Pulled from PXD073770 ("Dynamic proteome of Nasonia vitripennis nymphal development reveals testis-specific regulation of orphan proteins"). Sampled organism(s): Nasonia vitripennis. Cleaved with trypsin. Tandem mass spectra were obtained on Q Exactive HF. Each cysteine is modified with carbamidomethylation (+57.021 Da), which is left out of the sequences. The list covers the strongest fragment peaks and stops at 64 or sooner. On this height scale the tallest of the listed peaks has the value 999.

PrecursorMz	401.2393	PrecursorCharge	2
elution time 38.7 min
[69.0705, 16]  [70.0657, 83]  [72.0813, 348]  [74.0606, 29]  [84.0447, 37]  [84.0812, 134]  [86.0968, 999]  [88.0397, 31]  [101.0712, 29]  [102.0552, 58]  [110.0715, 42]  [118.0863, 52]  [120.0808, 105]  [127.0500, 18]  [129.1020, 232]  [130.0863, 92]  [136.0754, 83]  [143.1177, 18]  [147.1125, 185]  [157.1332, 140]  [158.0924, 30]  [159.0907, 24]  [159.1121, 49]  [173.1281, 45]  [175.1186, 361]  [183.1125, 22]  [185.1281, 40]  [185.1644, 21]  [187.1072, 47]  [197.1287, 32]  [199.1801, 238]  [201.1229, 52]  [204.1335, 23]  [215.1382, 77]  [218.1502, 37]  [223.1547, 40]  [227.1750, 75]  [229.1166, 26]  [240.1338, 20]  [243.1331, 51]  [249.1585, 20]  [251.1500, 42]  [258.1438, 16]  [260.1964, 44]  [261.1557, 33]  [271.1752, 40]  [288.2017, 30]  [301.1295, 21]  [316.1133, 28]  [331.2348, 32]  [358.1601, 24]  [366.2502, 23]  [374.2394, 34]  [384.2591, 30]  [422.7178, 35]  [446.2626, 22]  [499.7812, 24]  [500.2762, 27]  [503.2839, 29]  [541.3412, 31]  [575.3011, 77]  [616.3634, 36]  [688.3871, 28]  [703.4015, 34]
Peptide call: LIEDALK
Probability correct: 0.50
Other possibilities: LLEDALK [0.50]
Fragment matches for the first candidate: imm E-H2O = 84.0447; imm K-NH3 = 84.0812; imm L/I = 86.0968; imm D = 88.0397; imm E = 102.0552; y1-H2O = 129.1020; y1-NH3 = 130.0863; y1 = 147.1125; a2 = 199.1801; b2 = 227.1750; y2 = 260.1964; EDA internal = 316.1133; y3 = 331.2348; IED internal = 358.1601; y4 = 446.2626; y5 = 575.3011; y6 = 688.3871
Looks chimeric with: VSLELGGK, charge 2, m/z 401.74; its peaks: b2 = 187.1072; y2 = 204.1335; y3 = 261.1557; y4 = 374.2394; y5 = 503.2839; y6 = 616.3634; y7 = 703.4015